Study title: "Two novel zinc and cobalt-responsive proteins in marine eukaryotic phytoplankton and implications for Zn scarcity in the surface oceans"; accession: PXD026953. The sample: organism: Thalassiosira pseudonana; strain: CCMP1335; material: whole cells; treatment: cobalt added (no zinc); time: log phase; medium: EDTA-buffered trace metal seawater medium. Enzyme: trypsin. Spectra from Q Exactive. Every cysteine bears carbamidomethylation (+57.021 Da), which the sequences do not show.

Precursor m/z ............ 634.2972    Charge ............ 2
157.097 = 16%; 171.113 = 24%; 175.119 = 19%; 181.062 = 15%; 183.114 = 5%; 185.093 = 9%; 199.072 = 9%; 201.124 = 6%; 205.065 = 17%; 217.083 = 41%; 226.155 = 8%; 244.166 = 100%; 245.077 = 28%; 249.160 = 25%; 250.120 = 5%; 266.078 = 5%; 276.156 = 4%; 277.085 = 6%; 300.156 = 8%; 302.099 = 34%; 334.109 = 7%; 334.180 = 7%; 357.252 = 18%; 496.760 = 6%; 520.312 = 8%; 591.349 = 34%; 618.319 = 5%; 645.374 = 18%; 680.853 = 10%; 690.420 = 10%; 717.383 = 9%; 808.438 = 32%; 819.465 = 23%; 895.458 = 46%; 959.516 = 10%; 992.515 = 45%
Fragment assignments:
| m/z | ion |
|---|---|
| 244.166 | y2 +PK |
| 357.252 | y3 +L |
| 520.312 | y4 +Y |
| 591.349 | y5 +A |
| 690.420 | y6 +V |
| 819.465 | y7 +E |
| 245.077 | b2 +DE |
| 302.099 | b3 +G |
| 226.155 | y2-H2O |
| 959.516 | y9-CH4SO |
| 217.083 | a2 |
| 171.113 | internal VA |
| 205.065 | internal GM[Oxidation] |
| 277.085 | internal M[Oxidation]E |
| 300.156 | internal EVA |
| 334.109 | internal EGM[Oxidation] |
| 334.180 | internal VAY |
Call: DEGM[Oxidation]EVAYLPK
P(correct): 0.99
Not ruled out: none close
Chemical formula: C55H86N12O20S
Theoretical neutral mass: 1266.5802 Da
Mass error: -0.3 ppm
Protein: Uncharacterized protein (THAPSDRAFT_6580, B8C4Q7)
Neutral mass: 1266.580 Da